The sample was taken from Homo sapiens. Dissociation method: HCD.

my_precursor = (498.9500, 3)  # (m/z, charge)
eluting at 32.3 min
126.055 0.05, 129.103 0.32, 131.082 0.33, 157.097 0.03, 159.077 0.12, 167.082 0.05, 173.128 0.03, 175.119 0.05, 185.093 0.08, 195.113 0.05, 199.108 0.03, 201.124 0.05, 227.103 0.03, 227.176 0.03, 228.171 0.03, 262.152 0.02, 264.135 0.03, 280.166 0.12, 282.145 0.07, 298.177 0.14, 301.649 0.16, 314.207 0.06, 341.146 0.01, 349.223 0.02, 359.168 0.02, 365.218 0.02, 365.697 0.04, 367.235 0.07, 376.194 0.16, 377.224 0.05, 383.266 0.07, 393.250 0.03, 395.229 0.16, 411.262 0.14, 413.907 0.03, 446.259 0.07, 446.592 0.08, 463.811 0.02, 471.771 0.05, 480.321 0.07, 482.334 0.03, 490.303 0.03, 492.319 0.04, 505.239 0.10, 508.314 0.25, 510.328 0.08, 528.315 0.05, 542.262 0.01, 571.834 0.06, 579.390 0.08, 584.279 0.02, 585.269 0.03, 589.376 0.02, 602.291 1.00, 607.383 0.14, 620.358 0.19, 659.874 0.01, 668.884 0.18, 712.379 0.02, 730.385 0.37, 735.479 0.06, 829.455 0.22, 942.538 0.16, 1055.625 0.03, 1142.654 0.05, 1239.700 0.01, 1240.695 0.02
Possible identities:
  SAPPSILVKPENSR - almost certain, 99%
Mods: none; Chemical formula: C65H111N19O21; Calculated monoisotopic mass: 1493.8202 Da; Protein match: E3 ubiquitin-protein ligase SH3RF2 (SH3RF2, Q8TEC5); Position in protein: 620-633; Species: Homo sapiens; Neutral mass: 1493.828 Da; Order taken from the database: S1-A2
Fragment annotation: {"a2": 131.082, "int. PS-CO": 157.097, "b2": 159.077, "int. PS-H2O": 167.082, "int. SI-CO": 173.128, "y1": 175.119, "int. PS": 185.093, "int. PP": 195.113, "int. PE-CO": 199.108, "int. SI": 201.124, "int. PE": 227.103, "int. IL": 227.176, "int. VK": 228.171, "y2": 262.152, "int. PPS-H2O": 264.135, "int. PSI-H2O": 280.166, "int. PPS": 282.145, "int. PSI": 298.177, "y5^2": 301.649, "int. SIL": 314.207, "int. PEN": 341.146, "y3-NH3": 359.168, "y6^2": 365.697, "y3": 376.194, "int. PPSI": 395.229, "int. PSIL": 411.262, "y11^3": 413.907, "y12^3": 446.259, "y12^3 13C": 446.592, "y8^2": 471.771, "y4": 505.239, "int. PPSIL": 508.314, "int. PSILV": 510.328, "y9^2": 528.315, "y10^2": 571.834, "y5-H2O": 584.279, "y5-NH3": 585.269, "y5": 602.291, "int. PPSILV": 607.383, "y11^2": 620.358, "y12-H2O^2": 659.874, "y12^2": 668.884, "y6-H2O": 712.379, "y6": 730.385, "y7": 829.455, "y8": 942.538, "y9": 1055.625, "y10": 1142.654, "y11": 1239.700}